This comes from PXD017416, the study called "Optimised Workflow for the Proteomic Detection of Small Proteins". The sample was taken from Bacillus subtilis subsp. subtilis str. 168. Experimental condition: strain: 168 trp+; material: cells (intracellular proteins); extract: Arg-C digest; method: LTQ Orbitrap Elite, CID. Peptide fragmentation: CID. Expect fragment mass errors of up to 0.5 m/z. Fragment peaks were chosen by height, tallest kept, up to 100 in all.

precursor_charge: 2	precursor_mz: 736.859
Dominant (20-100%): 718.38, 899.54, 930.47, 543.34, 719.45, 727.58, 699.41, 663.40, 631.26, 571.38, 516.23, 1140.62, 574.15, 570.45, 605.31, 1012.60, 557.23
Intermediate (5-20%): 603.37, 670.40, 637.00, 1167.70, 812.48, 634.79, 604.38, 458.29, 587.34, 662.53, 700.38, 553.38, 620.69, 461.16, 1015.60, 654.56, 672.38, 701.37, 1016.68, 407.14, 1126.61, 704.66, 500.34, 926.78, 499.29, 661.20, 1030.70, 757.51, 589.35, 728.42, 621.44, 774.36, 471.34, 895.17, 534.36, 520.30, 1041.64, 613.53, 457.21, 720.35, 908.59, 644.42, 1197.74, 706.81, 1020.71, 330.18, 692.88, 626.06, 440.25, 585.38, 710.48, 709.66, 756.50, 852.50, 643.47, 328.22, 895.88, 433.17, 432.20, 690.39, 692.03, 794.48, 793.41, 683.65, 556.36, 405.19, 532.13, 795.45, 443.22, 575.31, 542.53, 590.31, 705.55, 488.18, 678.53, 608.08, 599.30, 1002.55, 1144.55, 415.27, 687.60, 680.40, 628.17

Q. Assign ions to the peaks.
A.
ion	m/z
y5	543.34
y6	699.41
y7	812.48
y8	899.54
y9	1012.60
y10	1126.61
y11	1197.74
b4	461.16
b5	574.15
b6	661.20
b7	774.36
b8	930.47
b10	1140.62
b12++	663.40
y7-H2O	794.48
b4-H2O	443.22
b5-H2O	556.36
b5-NH3	557.23
b7-H2O	756.50
a4	433.17
precursor-H2O++	727.58
b5 M+1	575.31
y6 M+1	700.38

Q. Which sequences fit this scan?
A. C(cam)DANISLRPIGQE
Match confidence: 99%

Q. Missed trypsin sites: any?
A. It has none.

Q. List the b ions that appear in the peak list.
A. b4, b5, b6, b7, b8, b10 and b12.